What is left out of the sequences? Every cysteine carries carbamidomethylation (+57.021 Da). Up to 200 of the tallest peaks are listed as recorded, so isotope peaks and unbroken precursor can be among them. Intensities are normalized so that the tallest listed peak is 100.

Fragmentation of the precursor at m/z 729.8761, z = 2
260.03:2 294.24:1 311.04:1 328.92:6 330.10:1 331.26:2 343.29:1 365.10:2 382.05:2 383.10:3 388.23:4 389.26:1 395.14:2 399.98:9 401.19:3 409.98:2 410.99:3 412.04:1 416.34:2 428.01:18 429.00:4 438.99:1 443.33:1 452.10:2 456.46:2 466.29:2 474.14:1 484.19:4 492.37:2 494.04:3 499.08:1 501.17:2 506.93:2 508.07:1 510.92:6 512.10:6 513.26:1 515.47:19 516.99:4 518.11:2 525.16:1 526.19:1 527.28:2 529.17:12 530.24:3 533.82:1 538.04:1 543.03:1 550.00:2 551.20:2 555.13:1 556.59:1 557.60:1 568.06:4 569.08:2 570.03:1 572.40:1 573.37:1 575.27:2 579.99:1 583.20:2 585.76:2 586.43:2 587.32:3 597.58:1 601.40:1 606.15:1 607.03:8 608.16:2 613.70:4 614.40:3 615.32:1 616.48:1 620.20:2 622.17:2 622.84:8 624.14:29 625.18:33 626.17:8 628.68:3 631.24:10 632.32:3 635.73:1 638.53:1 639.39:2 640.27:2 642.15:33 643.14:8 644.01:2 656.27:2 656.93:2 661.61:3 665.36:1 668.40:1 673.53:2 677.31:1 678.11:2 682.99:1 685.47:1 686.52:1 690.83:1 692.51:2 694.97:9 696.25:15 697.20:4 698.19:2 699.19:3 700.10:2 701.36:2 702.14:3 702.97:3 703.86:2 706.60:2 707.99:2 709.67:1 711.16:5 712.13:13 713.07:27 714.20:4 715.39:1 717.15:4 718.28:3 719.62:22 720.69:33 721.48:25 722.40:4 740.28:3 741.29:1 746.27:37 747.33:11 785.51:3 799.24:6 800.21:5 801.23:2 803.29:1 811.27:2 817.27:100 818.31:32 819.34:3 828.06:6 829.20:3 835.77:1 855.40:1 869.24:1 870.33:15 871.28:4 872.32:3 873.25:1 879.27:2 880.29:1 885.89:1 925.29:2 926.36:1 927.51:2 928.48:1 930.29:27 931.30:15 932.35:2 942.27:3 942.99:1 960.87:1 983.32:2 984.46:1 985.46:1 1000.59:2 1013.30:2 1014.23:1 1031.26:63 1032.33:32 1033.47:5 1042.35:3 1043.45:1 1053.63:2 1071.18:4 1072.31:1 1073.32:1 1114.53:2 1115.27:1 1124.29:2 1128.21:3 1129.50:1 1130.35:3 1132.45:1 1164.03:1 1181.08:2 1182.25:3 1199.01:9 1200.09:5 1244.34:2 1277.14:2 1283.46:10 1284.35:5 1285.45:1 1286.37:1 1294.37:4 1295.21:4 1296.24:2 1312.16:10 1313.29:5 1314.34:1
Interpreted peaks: [(388.23, "y4"), (516.99, "y5"), (631.24, "y6"), (746.27, "y7"), (817.27, "y8"), (930.29, "y9"), (1031.26, "y10"), (1130.35, "y11"), (328.92, "b3"), (428.01, "b4"), (529.17, "b5"), (642.15, "b6"), (713.07, "b7"), (942.27, "b9"), (1071.18, "b10"), (1128.21, "b11"), (799.24, "y8-H2O"), (1013.30, "y10-H2O"), (409.98, "b4-H2O"), (410.99, "b4-NH3"), (624.14, "b6-H2O"), (625.18, "b6-NH3"), (696.25, "b7-NH3"), (1182.25, "b12-NH3"), (1294.37, "b13-H2O"), (399.98, "a4 or y8-H2O^2"), (720.69, "prec-H2O^2"), (389.26, "y4 iso1"), (429.00, "b4 iso1"), (518.11, "y5 iso1"), (530.24, "b5 iso1"), (626.17, "b6-NH3 iso1"), (632.32, "y6 iso1"), (643.14, "b6 iso1"), (697.20, "b7-NH3 iso1"), (714.20, "b7 iso1"), (747.33, "y7 iso1"), (818.31, "y8 iso1"), (931.30, "y9 iso1"), (1014.23, "y10-H2O iso1"), (1032.33, "y10 iso1"), (1072.31, "b10 iso1")]
Likeliest peptide: VDNVTIADNEGALK
Estimated probability: 99%
Modifications: none
Elemental formula: C61H103N17O24
Theoretical neutral mass: 1457.7362 Da
Precursor error: +1.0 ppm
Explained intensity: 58%
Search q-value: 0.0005
Measured neutral mass: 1457.738 Da

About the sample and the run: Microbial isolates from water of two industrial radionuclide storage pools were cultured and identified by tandem mass spectrometry proteotyping (phylopeptidomics). Each isolate proteome was analysed to determine its taxonomy, with no experimental comparison between conditions. Cell pellets lysed in LDS buffer with bead-beating, short SDS-PAGE migration, in-gel trypsin digestion, nanoLC C18 gradient, LTQ-Orbitrap XL MS/MS. Enzyme: trypsin. Fragments were measured at unit resolution, so match them within 0.5 m/z.